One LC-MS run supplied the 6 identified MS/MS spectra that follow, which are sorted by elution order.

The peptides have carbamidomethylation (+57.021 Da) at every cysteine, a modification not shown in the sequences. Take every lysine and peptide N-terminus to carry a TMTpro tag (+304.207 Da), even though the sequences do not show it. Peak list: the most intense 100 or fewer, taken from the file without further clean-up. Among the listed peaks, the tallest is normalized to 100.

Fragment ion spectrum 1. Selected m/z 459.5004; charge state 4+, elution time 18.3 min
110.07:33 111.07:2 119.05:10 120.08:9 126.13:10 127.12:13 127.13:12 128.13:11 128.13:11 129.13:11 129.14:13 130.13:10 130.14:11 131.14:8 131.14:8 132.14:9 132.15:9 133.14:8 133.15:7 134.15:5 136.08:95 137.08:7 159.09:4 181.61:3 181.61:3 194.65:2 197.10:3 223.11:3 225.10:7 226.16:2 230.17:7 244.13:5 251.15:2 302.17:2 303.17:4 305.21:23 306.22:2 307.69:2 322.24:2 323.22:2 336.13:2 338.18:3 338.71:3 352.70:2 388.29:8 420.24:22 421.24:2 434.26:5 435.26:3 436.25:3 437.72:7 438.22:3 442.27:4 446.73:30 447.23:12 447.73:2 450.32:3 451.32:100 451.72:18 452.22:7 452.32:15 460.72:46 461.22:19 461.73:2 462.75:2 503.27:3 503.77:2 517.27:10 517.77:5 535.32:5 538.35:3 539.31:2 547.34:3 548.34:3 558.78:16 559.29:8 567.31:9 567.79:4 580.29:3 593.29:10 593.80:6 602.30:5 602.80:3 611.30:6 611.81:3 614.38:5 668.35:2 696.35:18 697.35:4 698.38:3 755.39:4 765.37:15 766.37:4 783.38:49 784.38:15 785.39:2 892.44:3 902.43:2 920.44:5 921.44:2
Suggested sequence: DFESHITSYK
Estimated probability: 0.99
Modified residues: only the fixed ones; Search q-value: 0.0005; Neutral mass: 1833.972 Da; Order not fixed by the main ion series: none
Fragment matches:
- 110.07: imm(H)
- 111.07: imm(H)+i
- 120.08: imm(F)
- 126.13: reporter
- 127.12: reporter
- 127.13: reporter
- 128.13: reporter
- 128.13: reporter
- 129.13: reporter
- 129.14: reporter
- 130.13: reporter
- 130.14: reporter
- 131.14: reporter
- 131.14: reporter
- 132.14: reporter
- 132.15: reporter
- 133.14: reporter
- 133.15: reporter
- 134.15: reporter
- 136.08: imm(Y)
- 137.08: imm(Y)+i
- 197.10: SH-CO internal
- 225.10: SH internal
- 226.16: y(1)^2
- 251.15: HI internal
- 302.17: ITS internal
- 305.21: intact tag
- 306.22: intact tag+i
- 307.69: y(2)^2
- 338.18: SHI internal
- 420.24: b(1)
- 421.24: b(1)+i
- 451.32: y(1)
- 451.72: b(5)-H2O^2
- 452.22: b(5)-H2O^2+i
- 452.32: y(1)+i
- 517.27: b(6)^2
- 517.77: b(6)^2+i
- 539.31: a(2)
- 558.78: b(7)-H2O^2
- 559.29: b(7)-H2O^2+i
- 567.31: b(2)
- 567.79: b(7)^2
- 602.30: b(8)-H2O^2
- 602.80: b(8)-H2O^2+i
- 611.30: b(8)^2
- 611.81: b(8)^2+i
- 614.38: y(2)
- 668.35: a(3)
- 696.35: b(3)
- 697.35: b(3)+i
- 755.39: a(4)
- 765.37: b(4)-H2O
- 766.37: b(4)-H2O+i
- 783.38: b(4)
- 784.38: b(4)+i
- 785.39: b(4)+2i
- 892.44: a(5)
- 902.43: b(5)-H2O
- 920.44: b(5)
- 921.44: b(5)+i

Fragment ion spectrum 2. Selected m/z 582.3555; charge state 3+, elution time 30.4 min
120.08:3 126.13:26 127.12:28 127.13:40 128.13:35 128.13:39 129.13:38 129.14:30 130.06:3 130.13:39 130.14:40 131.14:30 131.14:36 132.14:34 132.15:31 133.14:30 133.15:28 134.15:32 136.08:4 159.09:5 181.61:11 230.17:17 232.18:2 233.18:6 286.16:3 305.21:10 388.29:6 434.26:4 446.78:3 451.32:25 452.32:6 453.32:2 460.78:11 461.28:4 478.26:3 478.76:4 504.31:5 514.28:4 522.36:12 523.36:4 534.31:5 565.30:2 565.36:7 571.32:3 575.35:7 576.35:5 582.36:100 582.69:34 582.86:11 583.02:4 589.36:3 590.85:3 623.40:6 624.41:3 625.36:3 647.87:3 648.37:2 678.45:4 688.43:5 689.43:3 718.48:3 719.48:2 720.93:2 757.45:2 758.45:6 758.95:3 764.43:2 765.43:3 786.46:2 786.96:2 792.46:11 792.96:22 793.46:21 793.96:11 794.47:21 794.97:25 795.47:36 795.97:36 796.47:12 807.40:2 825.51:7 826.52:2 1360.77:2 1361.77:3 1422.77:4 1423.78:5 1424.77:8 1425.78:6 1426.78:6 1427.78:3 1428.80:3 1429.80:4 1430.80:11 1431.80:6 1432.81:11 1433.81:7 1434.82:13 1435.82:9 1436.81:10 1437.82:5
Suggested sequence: FLLFGLQNGK
Estimated probability: 0.85
Close rivals: none of these - 0.15
Modified residues: only the fixed ones; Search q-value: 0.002; Neutral mass: 1744.045 Da; Order not fixed by the main ion series: F1-L2, G5-G9
Fragment matches:
- 120.08: imm(F)
- 126.13: reporter
- 127.12: reporter
- 127.13: reporter
- 128.13: reporter
- 128.13: reporter
- 129.13: reporter
- 129.14: reporter
- 130.13: reporter
- 130.14: reporter
- 131.14: reporter
- 131.14: reporter
- 132.14: reporter
- 132.15: reporter
- 133.14: reporter
- 133.15: reporter
- 134.15: reporter
- 305.21: intact tag
- 451.32: y(1)
- 452.32: y(1)+i
- 453.32: y(1)+2i
- 460.78: y(6)^2
- 461.28: y(6)^2+i
- 534.31: y(7)^2
- 565.36: b(2)
- 582.36: prec^3
- 582.69: prec^3+i
- 583.02: prec^3+2i
- 590.85: y(8)^2
- 678.45: b(3)
- 825.51: b(4)
- 826.52: b(4)+i

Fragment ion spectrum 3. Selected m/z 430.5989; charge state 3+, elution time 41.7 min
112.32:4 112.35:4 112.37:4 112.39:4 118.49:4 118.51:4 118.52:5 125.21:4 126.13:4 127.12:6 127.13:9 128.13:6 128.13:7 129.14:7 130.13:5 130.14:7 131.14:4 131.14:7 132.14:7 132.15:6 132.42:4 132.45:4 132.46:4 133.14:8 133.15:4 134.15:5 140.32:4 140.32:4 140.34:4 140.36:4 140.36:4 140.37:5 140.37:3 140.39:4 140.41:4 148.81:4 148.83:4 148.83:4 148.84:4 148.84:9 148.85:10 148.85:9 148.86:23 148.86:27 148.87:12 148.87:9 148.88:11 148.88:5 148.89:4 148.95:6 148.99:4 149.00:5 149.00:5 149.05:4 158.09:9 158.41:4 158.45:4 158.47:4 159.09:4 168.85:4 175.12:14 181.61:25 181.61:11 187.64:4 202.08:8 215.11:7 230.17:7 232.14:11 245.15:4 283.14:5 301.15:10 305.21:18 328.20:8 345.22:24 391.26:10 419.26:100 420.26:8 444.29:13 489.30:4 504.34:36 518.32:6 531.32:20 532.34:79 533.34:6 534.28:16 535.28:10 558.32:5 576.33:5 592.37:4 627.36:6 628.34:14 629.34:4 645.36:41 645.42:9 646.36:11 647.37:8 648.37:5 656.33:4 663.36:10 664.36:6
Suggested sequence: NLLNSVIGR
Estimated probability: 0.99
Modified residues: only the fixed ones; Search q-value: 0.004; Neutral mass: 1288.775 Da; Order not fixed by the main ion series: none
Fragment matches:
- 126.13: reporter
- 127.12: reporter
- 127.13: reporter
- 128.13: reporter
- 128.13: reporter
- 129.14: reporter
- 130.13: reporter
- 130.14: reporter
- 131.14: reporter
- 131.14: reporter
- 132.14: reporter
- 132.15: reporter
- 133.14: reporter
- 133.15: reporter
- 134.15: reporter
- 158.09: y(1)-NH3
- 175.12: y(1)
- 202.08: NS internal
- 215.11: y(2)-NH3
- 232.14: y(2)
- 283.14: NSV-H2O internal
- 301.15: NSV internal
- 305.21: intact tag
- 328.20: y(3)-NH3
- 345.22: y(3)
- 391.26: a(1)
- 419.26: b(1)
- 420.26: b(1)+i
- 444.29: y(4)
- 504.34: a(2)
- 531.32: y(5)
- 532.34: b(2)
- 533.34: b(2)+i
- 627.36: y(6)-H2O
- 628.34: y(6)-NH3
- 629.34: y(6)-NH3+i
- 645.36: y(6)
- 645.42: b(3)

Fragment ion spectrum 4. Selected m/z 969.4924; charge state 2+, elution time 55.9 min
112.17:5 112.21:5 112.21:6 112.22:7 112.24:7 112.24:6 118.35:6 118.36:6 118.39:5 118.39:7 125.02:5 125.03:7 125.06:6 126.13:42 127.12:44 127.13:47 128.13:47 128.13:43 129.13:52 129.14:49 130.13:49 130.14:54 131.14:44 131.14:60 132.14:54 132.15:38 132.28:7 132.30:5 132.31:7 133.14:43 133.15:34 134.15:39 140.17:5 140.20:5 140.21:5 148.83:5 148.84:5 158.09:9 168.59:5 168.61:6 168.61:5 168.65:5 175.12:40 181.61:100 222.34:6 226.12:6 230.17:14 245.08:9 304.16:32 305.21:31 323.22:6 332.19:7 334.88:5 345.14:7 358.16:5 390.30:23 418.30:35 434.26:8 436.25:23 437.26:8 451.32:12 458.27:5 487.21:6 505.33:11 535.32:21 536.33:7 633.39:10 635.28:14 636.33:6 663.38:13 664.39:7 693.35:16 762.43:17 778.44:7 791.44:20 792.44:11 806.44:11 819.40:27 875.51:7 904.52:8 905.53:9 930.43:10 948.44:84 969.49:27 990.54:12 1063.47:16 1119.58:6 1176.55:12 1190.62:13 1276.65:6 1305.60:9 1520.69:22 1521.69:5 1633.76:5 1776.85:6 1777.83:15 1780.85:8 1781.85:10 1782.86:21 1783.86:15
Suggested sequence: LSQELDEAIMAEER
Estimated probability: 0.99
Modified residues: only the fixed ones; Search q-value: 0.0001; Neutral mass: 1936.970 Da; Order not fixed by the main ion series: M10-E12
Fragment matches:
- 126.13: reporter
- 127.12: reporter
- 127.13: reporter
- 128.13: reporter
- 128.13: reporter
- 129.13: reporter
- 129.14: reporter
- 130.13: reporter
- 130.14: reporter
- 131.14: reporter
- 131.14: reporter
- 132.14: reporter
- 132.15: reporter
- 133.14: reporter
- 133.15: reporter
- 134.15: reporter
- 158.09: y(1)-NH3
- 175.12: y(1)
- 304.16: y(2)
- 305.21: intact tag
- 345.14: SQE internal
- 358.16: ELD internal
- 390.30: a(1)
- 418.30: b(1)
- 487.21: y(4)-NH3
- 505.33: b(2)
- 633.39: b(3)
- 635.28: y(5)
- 762.43: b(4)
- 819.40: y(7)
- 875.51: b(5)
- 930.43: y(8)-H2O
- 948.44: y(8)
- 969.49: prec^2
- 990.54: b(6)
- 1063.47: y(9)
- 1119.58: b(7)
- 1176.55: y(10)
- 1190.62: b(8)
- 1305.60: y(11)
- 1520.69: y(13)
- 1521.69: y(13)+i

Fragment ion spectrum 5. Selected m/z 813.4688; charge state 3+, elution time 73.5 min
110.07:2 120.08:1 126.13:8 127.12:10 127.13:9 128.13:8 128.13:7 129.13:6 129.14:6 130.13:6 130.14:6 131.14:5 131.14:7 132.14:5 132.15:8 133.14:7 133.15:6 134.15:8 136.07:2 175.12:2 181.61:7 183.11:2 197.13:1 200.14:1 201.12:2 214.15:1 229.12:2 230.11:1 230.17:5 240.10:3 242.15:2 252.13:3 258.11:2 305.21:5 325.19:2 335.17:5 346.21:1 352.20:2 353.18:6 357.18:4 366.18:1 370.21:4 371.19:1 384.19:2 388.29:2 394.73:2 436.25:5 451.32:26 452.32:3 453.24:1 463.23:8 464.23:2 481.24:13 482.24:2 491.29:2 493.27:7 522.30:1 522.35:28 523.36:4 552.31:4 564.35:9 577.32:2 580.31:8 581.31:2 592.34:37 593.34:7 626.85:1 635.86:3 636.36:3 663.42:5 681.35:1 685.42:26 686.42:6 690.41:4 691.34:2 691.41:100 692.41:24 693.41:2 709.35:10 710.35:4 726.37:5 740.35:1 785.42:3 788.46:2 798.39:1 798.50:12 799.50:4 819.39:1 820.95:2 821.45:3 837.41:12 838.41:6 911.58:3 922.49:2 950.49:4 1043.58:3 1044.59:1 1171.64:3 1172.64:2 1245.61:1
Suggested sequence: MGVVPPGTQVEQLLYAK
Estimated probability: 0.99
Modified residues: only the fixed ones; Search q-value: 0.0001; Neutral mass: 2437.385 Da; Order not fixed by the main ion series: P6-T8, V10-Q12
Fragment matches:
- 126.13: reporter
- 127.12: reporter
- 127.13: reporter
- 128.13: reporter
- 128.13: reporter
- 129.13: reporter
- 129.14: reporter
- 130.13: reporter
- 130.14: reporter
- 131.14: reporter
- 131.14: reporter
- 132.14: reporter
- 132.15: reporter
- 133.14: reporter
- 133.15: reporter
- 134.15: reporter
- 136.07: imm(Y)
- 197.13: VP internal
- 201.12: VE-CO internal
- 214.15: QL-CO internal
- 229.12: VE internal
- 230.11: TQ internal
- 240.10: EQ-H2O internal
- 242.15: QL internal
- 252.13: PPG internal
- 258.11: EQ internal
- 305.21: intact tag
- 353.18: PPGT internal
- 357.18: QVE internal
- 371.19: EQL internal
- 384.19: PGTQ internal
- 436.25: b(1)
- 451.32: y(1)
- 452.32: y(1)+i
- 481.24: PPGTQ internal
- 482.24: PPGTQ internal+i
- 493.27: b(2)
- 522.35: y(2)
- 523.36: y(2)+i
- 564.35: a(3)
- 580.31: PPGTQV internal
- 581.31: PPGTQV internal+i
- 592.34: b(3)
- 593.34: b(3)+i
- 663.42: a(4)
- 685.42: y(3)
- 686.42: y(3)+i
- 691.41: b(4)
- 692.41: b(4)+i
- 693.41: b(4)+2i
- 788.46: b(5)
- 798.50: y(4)
- 799.50: y(4)+i
- 911.58: y(5)
- 1043.58: b(8)
- 1044.59: b(8)+i
- 1171.64: b(9)
- 1172.64: b(9)+i

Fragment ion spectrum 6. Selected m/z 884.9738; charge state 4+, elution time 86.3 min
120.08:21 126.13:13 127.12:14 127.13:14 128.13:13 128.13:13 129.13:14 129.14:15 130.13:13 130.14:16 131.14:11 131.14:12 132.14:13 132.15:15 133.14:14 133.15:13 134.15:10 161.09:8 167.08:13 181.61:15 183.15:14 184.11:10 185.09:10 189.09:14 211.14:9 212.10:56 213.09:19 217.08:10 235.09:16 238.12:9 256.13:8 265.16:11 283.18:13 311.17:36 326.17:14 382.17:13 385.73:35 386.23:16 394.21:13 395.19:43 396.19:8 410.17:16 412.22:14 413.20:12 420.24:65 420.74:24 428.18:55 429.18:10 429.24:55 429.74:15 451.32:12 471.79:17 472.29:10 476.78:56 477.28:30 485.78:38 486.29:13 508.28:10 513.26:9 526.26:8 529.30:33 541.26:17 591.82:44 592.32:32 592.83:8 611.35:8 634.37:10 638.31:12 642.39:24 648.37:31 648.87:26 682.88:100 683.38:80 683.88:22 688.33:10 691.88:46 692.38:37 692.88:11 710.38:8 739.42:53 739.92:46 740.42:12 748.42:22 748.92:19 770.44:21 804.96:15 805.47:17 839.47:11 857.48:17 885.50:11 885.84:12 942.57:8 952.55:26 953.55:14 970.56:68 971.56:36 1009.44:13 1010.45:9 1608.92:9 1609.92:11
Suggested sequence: SHIQSLPDLSLLPNVTGGLAPLPSAGDLFSTD
Estimated probability: 0.99
Modified residues: only the fixed ones; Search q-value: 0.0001; Neutral mass: 3535.866 Da; Order not fixed by the main ion series: S1-H2, P7-D8, P13-L22, P23-S30, T31-D32
Fragment matches:
- 120.08: imm(F)
- 126.13: reporter
- 127.12: reporter
- 127.13: reporter
- 128.13: reporter
- 128.13: reporter
- 129.13: reporter
- 129.14: reporter
- 130.13: reporter
- 130.14: reporter
- 131.14: reporter
- 131.14: reporter
- 132.14: reporter
- 132.15: reporter
- 133.14: reporter
- 133.15: reporter
- 134.15: reporter
- 161.09: ST-CO internal
- 167.08: PS-H2O internal
- 183.15: LP-CO internal
- 184.11: PN-CO internal
- 185.09: PS internal
- 189.09: ST internal
- 211.14: LP internal
- 212.10: PN internal
- 213.09: PD internal
- 217.08: y(2)-H2O
- 235.09: y(2)
- 238.12: PSA-H2O internal
- 256.13: PSA internal
- 265.16: b(2)^2
- 311.17: PNV internal
- 326.17: LPD internal
- 385.73: b(4)^2
- 386.23: b(4)^2+i
- 412.22: PNVT internal
- 413.20: SLPD internal
- 420.24: b(5)-H2O^2
- 420.74: b(5)-H2O^2+i
- 428.18: PSAGD internal
- 429.18: PSAGD internal+i
- 429.24: b(5)^2
- 429.74: b(5)^2+i
- 476.78: b(6)-H2O^2
- 477.28: b(6)-H2O^2+i
- 485.78: b(6)^2
- 486.29: b(6)^2+i
- 526.26: PNVTGG internal
- 529.30: b(2)
- 541.26: PSAGDL internal
- 591.82: b(8)^2
- 592.32: b(8)^2+i
- 592.83: b(8)^2+2i
- 642.39: b(3)
- 648.37: b(9)^2
- 648.87: b(9)^2+i
- 682.88: b(10)-H2O^2
- 683.38: b(10)-H2O^2+i
- 683.88: b(10)-H2O^2+2i
- 691.88: b(10)^2
- 692.38: b(10)^2+i
- 692.88: b(10)^2+2i
- 739.42: b(11)-H2O^2
- 739.92: b(11)-H2O^2+i
- 740.42: b(11)-H2O^2+2i
- 748.42: b(11)^2
- 748.92: b(11)^2+i
- 770.44: b(4)
- 804.96: b(12)^2
- 805.47: b(12)^2+i
- 839.47: b(5)-H2O
- 857.48: b(5)
- 942.57: a(6)
- 952.55: b(6)-H2O
- 953.55: b(6)-H2O+i
- 970.56: b(6)
- 971.56: b(6)+i
- 1009.44: y(10)
- 1010.45: y(10)+i
- 1608.92: b(12)
- 1609.92: b(12)+i

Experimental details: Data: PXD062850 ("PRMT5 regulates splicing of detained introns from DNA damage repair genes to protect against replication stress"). The sample was prepared from Homo sapiens. The protease used was trypsin. Recorded with HCD fragmentation (instrument: Orbitrap Eclipse).